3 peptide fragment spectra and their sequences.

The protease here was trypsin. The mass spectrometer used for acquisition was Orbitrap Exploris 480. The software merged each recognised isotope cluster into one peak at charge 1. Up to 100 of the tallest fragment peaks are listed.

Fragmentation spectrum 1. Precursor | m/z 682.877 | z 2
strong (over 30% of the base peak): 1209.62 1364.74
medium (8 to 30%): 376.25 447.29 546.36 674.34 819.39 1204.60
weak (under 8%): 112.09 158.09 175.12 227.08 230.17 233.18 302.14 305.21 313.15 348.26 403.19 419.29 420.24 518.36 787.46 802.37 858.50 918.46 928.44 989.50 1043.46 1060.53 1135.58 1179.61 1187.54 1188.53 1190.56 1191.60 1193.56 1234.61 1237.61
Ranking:
- (+304.21)-AAVPSGASTGSR (0.99)
Fragment ions: y1+ 175.12 | y9+ 819.39 | y10+ 918.46 | y11+ 989.50 | b1+ 376.25 | b2+ 447.29 | b3+ 546.36 | b6+ 787.46 | b7+ 858.50 | y1-NH3+ 158.09 | y3-NH3+ 302.14 | y4-NH3+ 403.19 | y9-NH3+ 802.37 | a1+ 348.26 | a2+ 419.29 | a3+ 518.36 | precursor+ 1364.74 | internal PSGA 313.15 | immonium R-NH3 112.09 | whole tag 305.21

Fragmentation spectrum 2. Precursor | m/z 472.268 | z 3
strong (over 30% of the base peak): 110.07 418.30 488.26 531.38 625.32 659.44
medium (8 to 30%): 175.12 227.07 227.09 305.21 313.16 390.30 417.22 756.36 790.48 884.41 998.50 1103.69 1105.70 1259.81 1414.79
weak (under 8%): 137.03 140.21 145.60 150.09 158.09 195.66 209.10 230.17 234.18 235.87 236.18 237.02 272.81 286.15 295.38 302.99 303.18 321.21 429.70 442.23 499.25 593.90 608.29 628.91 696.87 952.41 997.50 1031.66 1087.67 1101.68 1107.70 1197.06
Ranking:
- (+304.21)-ILQMHANQR (0.99)
Fragment ions: y1+ 175.12 | y2+ 303.18 | y3+ 417.22 | y4+ 488.26 | y5+ 625.32 | y5++ 313.16 | y6+ 756.36 | y7+ 884.41 | y8+ 997.50 | y8++ 499.25 | b1+ 418.30 | b2+ 531.38 | b3+ 659.44 | b4+ 790.48 | y1-NH3+ 158.09 | y2-NH3+ 286.15 | y5-NH3+ 608.29 | a1+ 390.30 | precursor+ 1414.79 | internal HA 209.10 | immonium H 110.07 | whole tag 305.21

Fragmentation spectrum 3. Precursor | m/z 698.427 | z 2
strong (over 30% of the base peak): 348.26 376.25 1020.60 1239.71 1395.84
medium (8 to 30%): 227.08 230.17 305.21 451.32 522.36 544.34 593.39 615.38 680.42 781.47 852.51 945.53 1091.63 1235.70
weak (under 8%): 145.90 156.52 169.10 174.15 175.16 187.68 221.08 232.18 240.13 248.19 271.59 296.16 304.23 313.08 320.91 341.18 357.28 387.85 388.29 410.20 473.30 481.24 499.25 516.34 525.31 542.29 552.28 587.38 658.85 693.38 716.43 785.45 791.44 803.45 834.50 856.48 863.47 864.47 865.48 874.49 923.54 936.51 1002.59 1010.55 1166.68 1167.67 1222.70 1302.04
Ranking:
- (+304.21)-APAATSAAK(+304.21) (0.99)
Fragment ions: y1+ 451.32 | y2+ 522.36 | y3+ 593.39 | y4+ 680.42 | y5+ 781.47 | y6+ 852.51 | y7+ 923.54 | y8+ 1020.60 | b1+ 376.25 | b2+ 473.30 | b3+ 544.34 | b4+ 615.38 | b5+ 716.43 | b6+ 803.45 | b7+ 874.49 | b8+ 945.53 | y6-H2O+ 834.50 | y8-H2O+ 1002.59 | b6-H2O+ 785.45 | b7-H2O+ 856.48 | a1+ 348.26 | a3+ 516.34 | a4+ 587.38 | precursor+ 1395.84 | internal PA 169.10 | internal PAA 240.13 | internal PAAT 341.18 | internal PAATSA 499.25 | whole tag 305.21